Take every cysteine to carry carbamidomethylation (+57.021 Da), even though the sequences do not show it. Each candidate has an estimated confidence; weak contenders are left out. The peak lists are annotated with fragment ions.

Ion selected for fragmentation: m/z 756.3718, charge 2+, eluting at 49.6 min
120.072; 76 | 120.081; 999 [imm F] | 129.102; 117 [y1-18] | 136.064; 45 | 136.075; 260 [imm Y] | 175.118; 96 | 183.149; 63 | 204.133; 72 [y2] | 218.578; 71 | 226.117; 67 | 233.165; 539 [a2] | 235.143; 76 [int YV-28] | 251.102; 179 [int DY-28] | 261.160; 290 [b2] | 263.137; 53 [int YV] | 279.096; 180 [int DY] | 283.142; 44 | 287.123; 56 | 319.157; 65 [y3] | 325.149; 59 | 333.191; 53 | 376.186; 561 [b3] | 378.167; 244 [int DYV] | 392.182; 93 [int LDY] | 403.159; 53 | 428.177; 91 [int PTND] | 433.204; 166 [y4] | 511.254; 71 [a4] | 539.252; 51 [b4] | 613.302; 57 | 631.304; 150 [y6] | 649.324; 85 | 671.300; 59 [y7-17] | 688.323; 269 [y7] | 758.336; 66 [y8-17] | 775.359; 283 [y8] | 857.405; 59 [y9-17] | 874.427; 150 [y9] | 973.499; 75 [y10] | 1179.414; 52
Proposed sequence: FLDYVVSGPTNDGK (prob. 0.99)
Modified residues: none
Error: -0.9 ppm
Organism: Planoprotostelium fungivorum

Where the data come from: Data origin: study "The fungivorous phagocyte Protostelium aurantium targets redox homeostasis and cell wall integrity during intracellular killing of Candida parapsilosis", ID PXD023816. Organisms in this study: Lodderomyces parapsilosis and Planoprotostelium fungivorum. Sample conditions: material: amoeba trophozoite cytoplasmic granules; medium: 2 mM phosphate buffer with Candida parapsilosis as food; extract: 2% acetic acid extract of membrane pellet, 10 kDa concentrated. Proteins were subjected to digestion with trypsin. Data acquired on Q Exactive HF.